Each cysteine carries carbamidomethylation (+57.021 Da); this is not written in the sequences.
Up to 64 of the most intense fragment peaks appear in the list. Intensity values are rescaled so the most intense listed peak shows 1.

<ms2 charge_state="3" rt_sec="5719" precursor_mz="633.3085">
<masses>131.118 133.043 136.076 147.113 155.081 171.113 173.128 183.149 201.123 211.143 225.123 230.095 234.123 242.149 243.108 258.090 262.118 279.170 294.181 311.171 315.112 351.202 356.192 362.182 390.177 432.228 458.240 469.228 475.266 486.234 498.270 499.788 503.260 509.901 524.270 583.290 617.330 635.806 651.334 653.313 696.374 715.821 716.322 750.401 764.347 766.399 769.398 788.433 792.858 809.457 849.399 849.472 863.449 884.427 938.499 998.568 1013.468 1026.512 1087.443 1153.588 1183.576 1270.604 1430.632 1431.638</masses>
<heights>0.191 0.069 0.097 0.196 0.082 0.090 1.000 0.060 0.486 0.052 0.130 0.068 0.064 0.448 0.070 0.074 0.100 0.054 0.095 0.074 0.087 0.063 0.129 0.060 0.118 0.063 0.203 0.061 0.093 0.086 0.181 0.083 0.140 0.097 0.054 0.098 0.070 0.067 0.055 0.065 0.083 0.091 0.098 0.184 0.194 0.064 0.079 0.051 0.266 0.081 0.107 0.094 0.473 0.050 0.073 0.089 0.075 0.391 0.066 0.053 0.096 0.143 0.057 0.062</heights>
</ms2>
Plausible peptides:
1) SLLGPCSGIEDRDFGFK | 99%
PTMs: only the fixed ones; Monoisotopic mass: 1896.9040 Da; Protein: Sodium/potassium-transporting ATPase subunit beta (atp1b1b, A0A8C4GJA0); Location: 152-168; Taxon: Dicentrarchus labrax
Annotated peaks:
147.113: y1
294.181: y2
351.202: y3
498.270: y4
769.398: y6
884.427: y7
1013.468: y8
1183.576: y10
1270.604: y11
635.806: y11++
1430.632: y12
715.821: y12++
764.347: y13++
792.858: y14++
849.399: y15++
201.123: b2
583.290: y10-H2O++
173.128: a2
315.112: internal-GPC
133.043: immonium C(cam)
716.322: y12++ isotope
1431.638: y12 isotope

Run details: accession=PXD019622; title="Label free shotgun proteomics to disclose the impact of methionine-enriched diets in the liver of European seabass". The material is from Dicentrarchus labrax. Digestion protease: trypsin. Instrument = Q Exactive.